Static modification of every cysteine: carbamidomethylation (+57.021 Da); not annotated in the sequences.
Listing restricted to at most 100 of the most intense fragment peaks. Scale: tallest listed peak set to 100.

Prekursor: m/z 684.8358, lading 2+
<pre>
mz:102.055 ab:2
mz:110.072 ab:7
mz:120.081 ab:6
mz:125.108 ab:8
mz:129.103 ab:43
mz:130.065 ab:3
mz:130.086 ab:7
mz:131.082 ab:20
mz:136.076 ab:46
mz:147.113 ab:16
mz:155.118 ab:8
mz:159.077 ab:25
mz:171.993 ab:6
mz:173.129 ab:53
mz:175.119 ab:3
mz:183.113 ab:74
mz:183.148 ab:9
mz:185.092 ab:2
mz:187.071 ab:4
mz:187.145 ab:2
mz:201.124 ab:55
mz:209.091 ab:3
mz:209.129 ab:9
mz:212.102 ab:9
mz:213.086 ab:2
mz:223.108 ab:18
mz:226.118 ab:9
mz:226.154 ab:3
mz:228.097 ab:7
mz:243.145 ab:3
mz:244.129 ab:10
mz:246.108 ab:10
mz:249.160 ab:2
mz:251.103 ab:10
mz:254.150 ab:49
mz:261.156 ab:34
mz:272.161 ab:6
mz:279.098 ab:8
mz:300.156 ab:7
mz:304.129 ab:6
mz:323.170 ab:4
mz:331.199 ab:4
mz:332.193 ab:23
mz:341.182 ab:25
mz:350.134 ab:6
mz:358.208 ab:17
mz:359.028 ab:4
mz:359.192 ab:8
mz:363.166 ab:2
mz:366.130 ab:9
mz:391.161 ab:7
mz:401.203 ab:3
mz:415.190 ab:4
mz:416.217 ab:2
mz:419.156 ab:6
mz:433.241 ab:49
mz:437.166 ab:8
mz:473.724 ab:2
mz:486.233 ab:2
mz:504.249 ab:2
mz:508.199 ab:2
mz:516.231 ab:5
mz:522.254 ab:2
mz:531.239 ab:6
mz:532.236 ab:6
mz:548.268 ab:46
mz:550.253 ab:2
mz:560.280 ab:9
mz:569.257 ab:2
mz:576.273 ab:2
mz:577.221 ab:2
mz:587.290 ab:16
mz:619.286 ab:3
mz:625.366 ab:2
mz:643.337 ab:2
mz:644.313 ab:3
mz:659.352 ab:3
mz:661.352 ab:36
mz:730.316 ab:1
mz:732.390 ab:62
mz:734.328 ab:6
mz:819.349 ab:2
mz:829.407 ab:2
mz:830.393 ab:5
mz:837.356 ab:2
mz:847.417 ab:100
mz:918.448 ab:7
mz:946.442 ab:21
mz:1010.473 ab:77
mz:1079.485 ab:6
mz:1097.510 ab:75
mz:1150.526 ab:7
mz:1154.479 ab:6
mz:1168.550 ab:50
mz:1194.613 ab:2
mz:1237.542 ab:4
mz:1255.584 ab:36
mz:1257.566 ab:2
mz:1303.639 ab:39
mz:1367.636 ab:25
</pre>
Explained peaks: y1 +K 147.113 | y2 +N 261.156 | y3 +A 332.193 | y4 +T 433.241 | y5 +D 548.268 | y6 +L 661.352 | y7 +A 732.390 | y8 +D 847.417 | y9 +Y 1010.473 | y10 +S 1097.510 | y11 +A 1168.550 | y12 +S 1255.584 | b2 +LS 201.124 | b3 +A 272.161 | b4 +S 359.192 | b5 +Y 522.254 | y1-18 129.103 | y1-17 130.086 | y2-18 243.145 | y2-17 244.129 | y4-17 416.217 | y5-17 531.239 | y6-18 643.337 | y8-18 829.407 | y8-17 830.393 | y12-18^2+ 619.286 | b2-18 183.113 | b3-18 254.150 | b4-18 341.182 | b5-18 504.249 | a2 173.129 | a4 331.199 | int SA-28 131.082 | int SA 159.077 | int DA 187.071 | int SY-28 223.108 | int SAS-18 228.097 | int SAS 246.108 | int SY 251.103 | int YD 279.098 | int DAL 300.156 | int YDA 350.134 | int SYD 366.130 | int ALDT 401.203 | int ASYD 437.166 | imm. Y 136.076
Potential peptides:
1. LSASYDALDTANK (confidence 99%)
Molecular formula: C58H93N15O23
Bond coverage: 12 of 12
Protein match: Large ribosomal subunit protein uL23 (RPL23A, P41165)
Residues: 148-160
Residues the ladder does not order: none

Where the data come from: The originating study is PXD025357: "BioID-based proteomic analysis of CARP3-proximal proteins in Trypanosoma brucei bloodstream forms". The specimen is from Trypanosoma brucei. Sample details: material: cells; time: bloodstream form. Proteins were subjected to digestion with trypsin. For these measurements the instrument was Q Exactive. Fragment peaks have been charge-reduced to 1+ wherever their charge could be determined.